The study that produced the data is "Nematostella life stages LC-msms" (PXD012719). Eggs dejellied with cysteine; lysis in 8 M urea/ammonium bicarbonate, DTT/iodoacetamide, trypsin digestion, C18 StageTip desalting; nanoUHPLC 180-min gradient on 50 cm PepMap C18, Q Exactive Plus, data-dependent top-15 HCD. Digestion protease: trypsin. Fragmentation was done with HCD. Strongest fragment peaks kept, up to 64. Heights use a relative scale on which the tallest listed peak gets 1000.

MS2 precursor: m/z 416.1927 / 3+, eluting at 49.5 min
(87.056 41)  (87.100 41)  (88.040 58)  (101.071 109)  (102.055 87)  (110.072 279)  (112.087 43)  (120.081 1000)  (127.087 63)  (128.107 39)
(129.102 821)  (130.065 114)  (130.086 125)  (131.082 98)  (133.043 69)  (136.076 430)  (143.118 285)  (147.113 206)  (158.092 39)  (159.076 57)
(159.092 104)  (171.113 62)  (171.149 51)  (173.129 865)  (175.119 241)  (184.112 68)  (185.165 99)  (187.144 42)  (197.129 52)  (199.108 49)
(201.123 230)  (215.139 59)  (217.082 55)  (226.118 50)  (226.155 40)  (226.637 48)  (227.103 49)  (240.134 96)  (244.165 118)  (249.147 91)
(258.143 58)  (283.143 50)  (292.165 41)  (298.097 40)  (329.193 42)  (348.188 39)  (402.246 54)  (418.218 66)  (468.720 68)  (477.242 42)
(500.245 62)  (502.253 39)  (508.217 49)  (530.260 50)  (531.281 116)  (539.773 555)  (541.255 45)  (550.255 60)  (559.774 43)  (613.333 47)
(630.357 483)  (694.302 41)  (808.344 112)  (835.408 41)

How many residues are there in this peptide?
9 residues long.

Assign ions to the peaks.
y1+ 147.113, y3+ 348.188, y4+ 508.217, y5+ 694.302, y6+ 808.344, y7++ 468.720, y8++ 550.255, y1-H2O+ 129.102, y1-NH3+ 130.086, y8-H2O++ 541.255, a2+ 283.143, N immonium 87.056, F immonium 120.081, C(cam) immonium 133.043, Y immonium 136.076, W immonium 159.092

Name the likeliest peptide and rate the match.
FYKNWC[Carbamidomethyl]NSK
Assignment confidence: 99%

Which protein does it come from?
60S ribosomal protein L3 (NEMVEDRAFT_v1g237519, A7SU78), residues 118 to 126; the same sequence is also encoded elsewhere (other genes: 1).

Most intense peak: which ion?
The peak at m/z 120.081 belongs to F immonium, i.e. the immonium ion of phenylalanine.

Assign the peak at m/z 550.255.
The ion y8++ accounts for m/z 550.255: the last 8 residues (YKNWCNSK), charge 2+.

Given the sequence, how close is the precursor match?
That is an error of -3.0 ppm, since the calculated m/z is 416.1940.